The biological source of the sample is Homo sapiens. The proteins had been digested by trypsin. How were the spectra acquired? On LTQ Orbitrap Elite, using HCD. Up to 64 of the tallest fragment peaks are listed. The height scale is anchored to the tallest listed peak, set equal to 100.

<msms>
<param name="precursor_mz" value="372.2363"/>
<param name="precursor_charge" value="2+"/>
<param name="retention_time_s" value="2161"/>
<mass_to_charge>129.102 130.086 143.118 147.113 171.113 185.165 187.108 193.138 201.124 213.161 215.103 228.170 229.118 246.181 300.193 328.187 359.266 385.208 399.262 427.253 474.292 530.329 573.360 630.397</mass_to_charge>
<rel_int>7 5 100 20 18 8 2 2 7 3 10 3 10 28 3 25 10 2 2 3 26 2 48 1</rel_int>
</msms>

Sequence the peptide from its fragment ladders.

The neutral mass is 742.458 Da for the 2+ precursor at m/z 372.2363.

Series: y; read from: C-terminus; start: water plus a proton (19.018):
y1 147.113: +128.095 = K
y2 246.181: +99.068 = V
y3 359.266: +113.085 = L/I
y4 474.292: +115.026 = D
y5 573.360: +99.068 = V
Subtracting the last y ion from MH+: 170.11 = possibly A + V, or G + L/I

The b-ion series, read from the N-terminus, with a start of 1.007 (one proton):
b2 171.113: +170.106 = possibly A + V, or G + L/I
b4 385.208: +214.095 = possibly D + V
Last b ion to whole peptide (MH+, less water): 340.25 = unidentified residues

That gives [170.106 Da]VDLVK; these steps do not settle the rest. L = Leu or Ile.

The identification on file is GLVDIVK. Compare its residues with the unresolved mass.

GL weighs 170.106, for the gap of 170.106.
Whole peptide: calculated 742.459 Da, measured 742.458.

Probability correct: 0.99
Annotated peaks:
m/z 147.113: y(1)
m/z 246.181: y(2)
m/z 359.266: y(3)
m/z 474.292: y(4)
m/z 573.360: y(5)
m/z 171.113: b(2)
m/z 385.208: b(4)
m/z 129.102: y(1)-H2O
m/z 130.086: y(1)-NH3
m/z 228.170: y(2)-H2O
m/z 143.118: a(2)
m/z 185.165: int. LV-CO
m/z 187.108: int. VD-CO
m/z 201.124: int. DI-CO
m/z 213.161: int. LV
m/z 215.103: int. VD
m/z 229.118: int. DI
m/z 328.187: int. LVD
m/z 427.253: int. VDIV